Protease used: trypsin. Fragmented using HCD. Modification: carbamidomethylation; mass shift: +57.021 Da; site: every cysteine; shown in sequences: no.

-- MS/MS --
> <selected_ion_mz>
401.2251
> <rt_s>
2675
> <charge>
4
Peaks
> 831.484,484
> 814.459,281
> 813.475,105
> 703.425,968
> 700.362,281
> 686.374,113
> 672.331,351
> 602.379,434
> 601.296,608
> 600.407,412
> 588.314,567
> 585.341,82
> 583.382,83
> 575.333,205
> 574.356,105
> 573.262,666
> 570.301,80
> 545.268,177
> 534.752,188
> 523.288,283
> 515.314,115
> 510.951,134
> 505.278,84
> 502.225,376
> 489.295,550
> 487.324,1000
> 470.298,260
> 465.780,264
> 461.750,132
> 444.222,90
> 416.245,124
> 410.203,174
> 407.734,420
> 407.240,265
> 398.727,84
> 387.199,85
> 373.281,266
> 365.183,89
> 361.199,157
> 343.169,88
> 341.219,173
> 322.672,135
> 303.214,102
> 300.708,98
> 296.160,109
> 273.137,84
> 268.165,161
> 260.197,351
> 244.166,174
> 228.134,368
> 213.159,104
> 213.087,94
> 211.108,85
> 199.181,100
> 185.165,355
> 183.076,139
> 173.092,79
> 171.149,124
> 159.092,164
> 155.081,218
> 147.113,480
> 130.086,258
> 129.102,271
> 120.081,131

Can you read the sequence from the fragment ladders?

With m/z 401.2251 and charge 4+, the precursor has a neutral mass of 1600.871 Da.

From the C-terminus, the y series, with water plus one proton (19.018) as its origin:
y1 147.113: +128.095 = K
y2 303.214: +156.101 = R
y3 489.295: +186.081 = W
y4 602.379: +113.084 = L/I
y5 703.425: +101.046 = T
y6 831.484: +128.059 = Q
Intact peptide (MH+) less the final y ion: 770.39 = unidentified residues

The b-ion series, read from the N-terminus, with a start of 1.007 (one proton):
b? 343.169: +342.162 = a gap that fits R + W (order open)
b? 444.222: +101.053 = T
b? 573.262: +129.040 = E
b? 672.331: +99.069 = V

b 672.331 plus y 831.484 differs from the neutral mass plus two protons by 99.07 = V

So far the sequence reads <342.162>TEVVQTLWRK, with masses in place of the unread parts. Any L could be I.

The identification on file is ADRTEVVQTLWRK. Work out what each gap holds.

ADR accounts for the 342.162 gap (calc. 342.165).
Its calculated mass is 1600.869 Da, and the precursor gives 1600.871.

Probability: 0.99
Ions assigned: y5 (703.425), b5 (573.262), y3 (489.295), y6 (831.484), y1 (147.113), y4 (602.379), y6-NH3^2 (407.734), int. DRTE (502.225), int. VQ (228.134), b6 (672.331), y6-NH3 (814.459), y1-H2O (129.102), y6-H2O^2 (407.240), y7^2 (465.780), y1-NH3 (130.086), a5 (545.268), imm. W (159.092), y12^3 (510.951), y6^2 (416.245), y8^2 (515.314), y6-H2O (813.475), y2 (303.214), b4 (444.222), b3 (343.169), int. RTE (387.199)